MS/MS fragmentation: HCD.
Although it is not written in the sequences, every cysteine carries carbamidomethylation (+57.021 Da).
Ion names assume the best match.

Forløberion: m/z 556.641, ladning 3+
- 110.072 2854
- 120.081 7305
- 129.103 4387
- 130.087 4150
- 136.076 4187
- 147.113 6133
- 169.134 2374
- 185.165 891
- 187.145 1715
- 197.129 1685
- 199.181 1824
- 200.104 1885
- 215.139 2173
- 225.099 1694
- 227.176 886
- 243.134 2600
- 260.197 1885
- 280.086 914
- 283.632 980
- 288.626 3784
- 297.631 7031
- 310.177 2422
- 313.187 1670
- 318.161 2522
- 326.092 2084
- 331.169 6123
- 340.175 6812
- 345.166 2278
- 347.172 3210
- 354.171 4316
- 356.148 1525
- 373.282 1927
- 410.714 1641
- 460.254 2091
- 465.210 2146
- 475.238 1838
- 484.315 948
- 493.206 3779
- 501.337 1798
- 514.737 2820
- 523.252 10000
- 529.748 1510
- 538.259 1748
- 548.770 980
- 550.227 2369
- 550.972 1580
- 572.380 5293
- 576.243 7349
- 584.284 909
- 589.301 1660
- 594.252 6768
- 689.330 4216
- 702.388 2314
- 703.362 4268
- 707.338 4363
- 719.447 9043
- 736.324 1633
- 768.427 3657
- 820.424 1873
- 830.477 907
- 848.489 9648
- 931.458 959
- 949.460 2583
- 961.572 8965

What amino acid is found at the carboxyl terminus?
Lysine (K).

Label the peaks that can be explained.
848.489 is y7, 719.447 is y6, 961.572 is y8, 576.243 is b5-H2O, 120.081 is F immonium, 297.631 is b5²⁺, 594.252 is b5, 147.113 is y1, 572.380 is y5, 129.103 is y1-H2O, 707.338 is b6, 354.171 is b6²⁺, 689.330 is b6-H2O, 130.087 is y1-NH3, 288.626 is b5-H2O²⁺, 493.206 is b4, 347.172 is FAQ internal, 110.072 is H immonium, 243.134 is LE internal, 949.460 is b8, 345.166 is b6-H2O²⁺, 215.139 is TI internal, 465.210 is a4, 460.254 is FAQL internal, 373.282 is y3, 200.104 is AQ internal, 260.197 is y2, 820.424 is b7, 475.238 is b8²⁺, 199.181 is IL-CO internal, 501.337 is y4, 187.145 is y3²⁺, 197.129 is TI-H2O internal, 313.187 is AQL internal, 410.714 is b7²⁺, 356.148 is b3, 548.770 is b9²⁺, 931.458 is b8-H2O, 484.315 is y4-NH3, 584.284 is b10²⁺, 830.477 is y7-H2O, 227.176 is IL internal

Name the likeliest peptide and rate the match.
PEEHTILEFAQLIK
Confidence: very strong